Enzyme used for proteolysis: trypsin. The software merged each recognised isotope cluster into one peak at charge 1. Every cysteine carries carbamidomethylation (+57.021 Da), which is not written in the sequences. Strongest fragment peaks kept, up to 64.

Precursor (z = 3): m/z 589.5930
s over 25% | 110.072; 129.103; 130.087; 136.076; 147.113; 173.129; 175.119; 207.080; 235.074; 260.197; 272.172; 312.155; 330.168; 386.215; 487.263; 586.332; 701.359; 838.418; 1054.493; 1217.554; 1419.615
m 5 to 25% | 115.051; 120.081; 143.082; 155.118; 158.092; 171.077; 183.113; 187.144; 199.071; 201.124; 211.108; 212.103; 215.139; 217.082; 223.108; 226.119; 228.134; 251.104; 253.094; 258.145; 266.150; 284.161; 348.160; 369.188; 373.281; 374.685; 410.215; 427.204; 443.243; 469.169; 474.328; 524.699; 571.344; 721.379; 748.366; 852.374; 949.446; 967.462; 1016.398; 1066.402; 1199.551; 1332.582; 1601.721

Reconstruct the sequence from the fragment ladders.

Precursor m/z 589.5930 at 3+ works out to 1765.757 Da neutral mass.

y-ion series, C-terminus onward, starting at 19.018 (water plus a proton):
y1 175.119: +156.101 = R
y3 386.215: +211.096 = maybe N + P; order not shown
y4 487.263: +101.048 = T
y5 586.332: +99.069 = V
y6 701.359: +115.027 = D
y7 838.418: +137.059 = H
y8 967.462: +129.044 = E
y9 1054.493: +87.031 = S
y10 1217.554: +163.061 = Y
y11 1332.582: +115.028 = D
y12 1419.615: +87.033 = S
Subtract the last y ion from the whole peptide (MH+): 347.15 = a gap that this step does not resolve

b series, N-terminal residue first, counted from a proton (1.007):
b2 235.074: +234.067 = maybe M(+15.99) + S; order not shown
b3 348.160: +113.086 = L/I

Reading, N- to C-terminus: <234.067>LSDYSEHDVT<211.096>R (unresolved stretches are given as masses). I and L are not distinguished.

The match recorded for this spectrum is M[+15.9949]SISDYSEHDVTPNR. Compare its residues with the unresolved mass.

234.067 Da is M[+15.9949]S, whose residues add up to 234.067.
211.096 Da is PN, whose residues add up to 211.096.
Whole peptide: calculated 1765.758 Da, measured 1765.757.

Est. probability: 0.99
Ion assignments: 110.072: imm H, 136.076: imm Y, 158.092: y1-NH3, 171.077: b2-CH4SO, 173.129: int. SI-CO, 175.119: y1, 183.113: int. SI-H2O, 199.071: int. SE-H2O, 201.124: int. SI, 207.080: a2, 212.103: int. PN, 217.082: int. SE, 223.108: int. YS-CO, 235.074: b2, 251.104: int. YS, 253.094: int. HD, 284.161: b3-CH4SO, 348.160: b3, 369.188: y3-NH3, 386.215: y3, 469.169: int. SEHD, 487.263: y4, 586.332: y5, 701.359: y6, 838.418: y7, 949.446: y8-H2O, 967.462: y8, 1054.493: y9, 1199.551: y10-H2O, 1217.554: y10, 1332.582: y11, 1419.615: y12, 1601.721: y14-H2O